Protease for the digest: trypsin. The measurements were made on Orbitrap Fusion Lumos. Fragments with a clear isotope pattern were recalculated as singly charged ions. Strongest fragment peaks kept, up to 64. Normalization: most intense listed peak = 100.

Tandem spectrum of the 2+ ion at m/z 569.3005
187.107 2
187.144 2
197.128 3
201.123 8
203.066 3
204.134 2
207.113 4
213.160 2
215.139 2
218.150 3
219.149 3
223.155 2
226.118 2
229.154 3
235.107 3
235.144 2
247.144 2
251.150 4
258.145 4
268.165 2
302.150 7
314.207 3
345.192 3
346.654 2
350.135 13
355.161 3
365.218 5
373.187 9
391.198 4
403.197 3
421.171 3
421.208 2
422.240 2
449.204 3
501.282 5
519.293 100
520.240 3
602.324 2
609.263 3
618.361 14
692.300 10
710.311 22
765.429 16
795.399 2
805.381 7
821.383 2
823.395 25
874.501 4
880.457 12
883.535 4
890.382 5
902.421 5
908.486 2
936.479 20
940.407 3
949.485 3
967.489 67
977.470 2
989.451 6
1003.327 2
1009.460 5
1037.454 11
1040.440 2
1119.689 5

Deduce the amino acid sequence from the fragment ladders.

Since the precursor at m/z 569.3005 has charge 2+, its neutral mass is 1136.586 Da.

y series, read from the C-terminus, starting from water plus a proton (19.018):
y2 218.150: +199.132 = perhaps A + K (order unknown)
y3 365.218: +147.068 = F
y4 422.240: +57.022 = G
y5 519.293: +97.053 = P
y6 618.361: +99.068 = V
y7 765.429: +147.068 = F
y8 880.457: +115.028 = D
y9 967.489: +87.032 = S
MH+ - last y ion: 170.10 = perhaps A + V, or G + L/I (order unknown)

In the b series, reading runs from the N-terminus and begins at a proton (1.007):
b? 258.145: +257.138 = perhaps E + K, or R + T (order unknown)
b? 520.240: +262.095 = perhaps D + F, or M + M (order unknown)

What the steps support is [170.10]SDFVPGF[199.132]; they leave the rest open.

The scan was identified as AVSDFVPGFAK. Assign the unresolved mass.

AV weighs 170.106, for the gap of 170.10.
AK weighs 199.132, for the gap of 199.132.
The whole peptide comes to 1136.587 Da, against 1136.586 measured.

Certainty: firm
Annotation: 519.293 [y5], 967.489 [y9], 765.429 [y7], 618.361 [y6], 350.135 [internal SDF], 880.457 [y8], 373.187 [internal PGFA], 201.123 [y2-NH3], 302.150 [internal PGF], 365.218 [y3], 258.145 [b3], 449.204 [internal VSDF], 949.485 [y9-H2O], 520.240 [b5], 219.149 [internal FV-CO], 197.128 [internal VP], 355.161 [b4-H2O], 218.150 [y2], 203.066 [internal SD], 422.240 [y4], 247.144 [internal FV], 187.107 [internal VS]